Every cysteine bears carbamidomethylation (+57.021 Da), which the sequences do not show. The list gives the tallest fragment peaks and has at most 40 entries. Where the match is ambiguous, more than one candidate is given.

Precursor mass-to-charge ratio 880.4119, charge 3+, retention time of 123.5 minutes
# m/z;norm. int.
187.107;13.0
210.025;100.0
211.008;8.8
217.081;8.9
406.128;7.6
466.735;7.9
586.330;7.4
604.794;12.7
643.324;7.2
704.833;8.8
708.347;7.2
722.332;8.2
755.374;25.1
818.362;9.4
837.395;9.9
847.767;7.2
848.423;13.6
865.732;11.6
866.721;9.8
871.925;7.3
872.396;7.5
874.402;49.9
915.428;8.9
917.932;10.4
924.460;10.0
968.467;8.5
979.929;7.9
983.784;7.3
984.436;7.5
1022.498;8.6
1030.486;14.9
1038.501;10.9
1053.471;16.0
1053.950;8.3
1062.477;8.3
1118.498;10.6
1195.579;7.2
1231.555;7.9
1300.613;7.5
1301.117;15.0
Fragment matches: [(466.735, "y7 2+"), (604.794, "y9 2+"), (704.833, "y11 2+"), (755.374, "y19 3+"), (837.395, "y21 3+"), (874.402, "precursor-H2O 3+"), (917.932, "y15 2+"), (968.467, "y16 2+"), (1231.555, "b11")]
Ranking:
* EMDTARTPLSEAEFEEIMNRNR, 0.60
Measured neutral mass: 2638.214 Da

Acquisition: Species listed for the study: Homo sapiens and Mus musculus. Enzyme: trypsin. Data were collected on Q Exactive.